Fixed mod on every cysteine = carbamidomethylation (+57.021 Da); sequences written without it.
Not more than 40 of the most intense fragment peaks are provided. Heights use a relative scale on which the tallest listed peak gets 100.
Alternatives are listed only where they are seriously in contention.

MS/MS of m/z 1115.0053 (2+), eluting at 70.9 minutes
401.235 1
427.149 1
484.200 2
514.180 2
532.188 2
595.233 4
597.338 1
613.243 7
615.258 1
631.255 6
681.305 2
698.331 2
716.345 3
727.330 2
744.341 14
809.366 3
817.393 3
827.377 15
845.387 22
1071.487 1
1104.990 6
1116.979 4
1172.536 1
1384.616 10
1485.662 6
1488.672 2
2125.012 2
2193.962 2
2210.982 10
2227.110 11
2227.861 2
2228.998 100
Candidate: EGEESVLTPDTQCGEGFFVK
Chance of being right: 90%
Not ruled out: nothing close
PTMs: only the fixed ones; Theoretical neutral mass: 2227.9943 Da; Error: +0.8 ppm; Matched intensity: 78%; Backbone bonds with an ion: 7 of 19; Measured neutral mass: 2227.996 Da; Order not shown by the fragments: E1-S5, P9-D10, Q12-E15, G16-K20
Fragment matches:
401.235 1 ?
427.149 1 b4-H2O
484.200 2 ?
514.180 2 b5-H2O
532.188 2 b5
595.233 4 ?
597.338 1 y5
613.243 7 b6-H2O
615.258 1 ?
631.255 6 b6
681.305 2 ?
698.331 2 ?
716.345 3 a7
727.330 2 ?
744.341 14 b7
809.366 3 ?
817.393 3 a8
827.377 15 b8-H2O
845.387 22 b8
1071.487 1 y9
1104.990 6 ?
1116.979 4 ?
1172.536 1 y10
1384.616 10 y12
1485.662 6 y13
1488.672 2 ?
2125.012 2 ?
2193.962 2 ?
2210.982 10 ?
2227.110 11 ?
2227.861 2 ?
2228.998 100 prec

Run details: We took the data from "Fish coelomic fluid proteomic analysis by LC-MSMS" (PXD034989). Protease: trypsin. Instrument for these spectra: timsTOF Pro.